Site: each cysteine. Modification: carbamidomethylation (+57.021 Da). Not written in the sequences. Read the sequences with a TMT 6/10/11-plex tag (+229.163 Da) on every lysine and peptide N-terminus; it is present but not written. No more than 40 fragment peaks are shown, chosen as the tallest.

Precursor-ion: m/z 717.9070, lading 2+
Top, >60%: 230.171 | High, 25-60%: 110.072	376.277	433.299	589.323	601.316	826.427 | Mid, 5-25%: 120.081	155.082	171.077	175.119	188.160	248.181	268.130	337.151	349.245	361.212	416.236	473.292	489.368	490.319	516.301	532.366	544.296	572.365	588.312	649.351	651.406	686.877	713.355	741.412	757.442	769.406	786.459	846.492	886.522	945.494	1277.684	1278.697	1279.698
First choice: MLDLQN(deam)NK
Confidence: strong
Molecular formula: C56[13C]8H109N13[15N]2O19S
Calculated mass: 1433.7954 Da
Error: +2.8 ppm
Bonds covered: 4 of 7
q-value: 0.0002
Species: Homo sapiens
Stretches of unproven order: L2-D3, L4-N6
Fragment ions:
ion	m/z
tag ion	230.171
b1	361.212
y1	376.277
y2-NH3	473.292
y2	490.319
b3	589.323
y5	846.492
b6	945.494

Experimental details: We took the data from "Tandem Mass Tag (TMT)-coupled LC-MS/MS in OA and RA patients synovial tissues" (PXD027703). This one is from Homo sapiens. Synovial tissue lysed in SDT buffer (SDS, Tris, DTT), trypsin digestion, TMT labelling, high pH reversed-phase fractionation into fractions, LC-MS/MS on Q Exactive. Experimental condition: run type: fraction series; material: synovial tissue; mixed groups: rheumatoid arthritis pools and osteoarthritis pools; extract: high pH reversed-phase peptide fraction. Proteolysis: trypsin. Mass spectrometer Q Exactive, fragmentation HCD.